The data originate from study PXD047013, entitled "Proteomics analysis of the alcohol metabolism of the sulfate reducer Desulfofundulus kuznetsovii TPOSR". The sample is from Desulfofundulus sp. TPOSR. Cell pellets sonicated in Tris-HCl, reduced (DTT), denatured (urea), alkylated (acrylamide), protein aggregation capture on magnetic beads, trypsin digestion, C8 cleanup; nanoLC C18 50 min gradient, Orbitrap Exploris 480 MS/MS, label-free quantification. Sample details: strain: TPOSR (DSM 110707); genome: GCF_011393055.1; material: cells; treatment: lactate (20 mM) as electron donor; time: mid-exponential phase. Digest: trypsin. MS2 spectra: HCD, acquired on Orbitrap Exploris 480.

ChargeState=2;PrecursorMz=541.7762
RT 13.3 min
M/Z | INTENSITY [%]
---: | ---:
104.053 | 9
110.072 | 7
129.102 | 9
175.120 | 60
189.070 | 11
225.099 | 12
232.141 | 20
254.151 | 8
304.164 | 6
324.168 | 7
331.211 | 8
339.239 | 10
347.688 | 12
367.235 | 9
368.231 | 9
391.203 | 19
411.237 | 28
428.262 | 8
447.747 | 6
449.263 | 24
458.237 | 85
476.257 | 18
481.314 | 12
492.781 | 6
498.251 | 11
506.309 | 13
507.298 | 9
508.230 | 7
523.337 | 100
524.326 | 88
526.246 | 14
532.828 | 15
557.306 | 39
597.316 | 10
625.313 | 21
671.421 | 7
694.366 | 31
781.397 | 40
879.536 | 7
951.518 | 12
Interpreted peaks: y1 +R (175.120) | y2 +G (232.141) | y4 +PE (458.237) | y5 +V (557.306) | y6 +H (694.366) | y6 2+ (347.688) | y7 +S (781.397) | y7 2+ (391.203) | y8 2+ +I (447.747) | y9 2+ +G (476.257) | b2 +MG (189.070) | b5 +ISH (526.246) | b6 +V (625.313) | a5 (498.251) | a6 (597.316) | internal SH (225.099) | internal SHV (324.168) | Imm-M (104.053) | Imm-H (110.072)
Best match: MGISHVPEGR
Est. probability: 0.99
Alternative assignments: none in contention
Mods: none | Molecular formula: C45H75N15O14S | Matched intensity: 52% | Backbone bonds with an ion: 8 of 9 | Observed mass: 1081.538 Da | Residues whose order the peaks leave open: P7-E8